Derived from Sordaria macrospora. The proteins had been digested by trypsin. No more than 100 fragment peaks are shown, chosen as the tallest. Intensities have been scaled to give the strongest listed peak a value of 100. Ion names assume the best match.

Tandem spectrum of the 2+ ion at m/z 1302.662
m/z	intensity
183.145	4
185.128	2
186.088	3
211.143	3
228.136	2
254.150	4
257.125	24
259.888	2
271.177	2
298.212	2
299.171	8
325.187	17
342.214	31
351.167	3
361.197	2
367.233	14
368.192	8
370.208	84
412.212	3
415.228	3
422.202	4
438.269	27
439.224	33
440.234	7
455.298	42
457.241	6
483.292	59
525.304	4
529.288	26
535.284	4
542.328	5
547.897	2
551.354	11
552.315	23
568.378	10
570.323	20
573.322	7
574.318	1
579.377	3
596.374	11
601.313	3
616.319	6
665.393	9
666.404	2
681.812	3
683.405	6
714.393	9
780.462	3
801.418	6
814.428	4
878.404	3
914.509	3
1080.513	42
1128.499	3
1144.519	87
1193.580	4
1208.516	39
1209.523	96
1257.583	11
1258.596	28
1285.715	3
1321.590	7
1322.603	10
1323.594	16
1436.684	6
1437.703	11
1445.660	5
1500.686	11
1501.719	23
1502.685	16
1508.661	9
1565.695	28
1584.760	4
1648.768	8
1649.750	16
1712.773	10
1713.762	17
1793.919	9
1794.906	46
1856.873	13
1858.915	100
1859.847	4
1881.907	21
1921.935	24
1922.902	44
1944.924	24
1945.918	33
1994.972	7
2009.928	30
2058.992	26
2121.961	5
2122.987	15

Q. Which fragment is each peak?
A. 186.088 internal-GGA, 228.136 b3, 257.125 internal-GGAA, 271.177 a4, 298.212 internal-AIL, 299.171 b4, 342.214 a5, 361.197 y2, 370.208 b5, 455.298 a6, 483.292 b6, 529.288 y4, 568.378 a7, 596.374 b7, 601.313 internal-PIFGW, 616.319 y5, 665.393 b8-H2O, 683.405 b8, 714.393 internal-PIFGWL, 780.462 b9, 1144.519 y10-CH4SO, 1208.516 y10, 1321.590 y11, 1322.603 y11+i, 2058.992 b20-NH3

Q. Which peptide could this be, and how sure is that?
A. LGGAAILSPIFGWLPSM[+15.9949]M[+15.9949]NSPAWR (0.99)

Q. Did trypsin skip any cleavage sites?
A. No.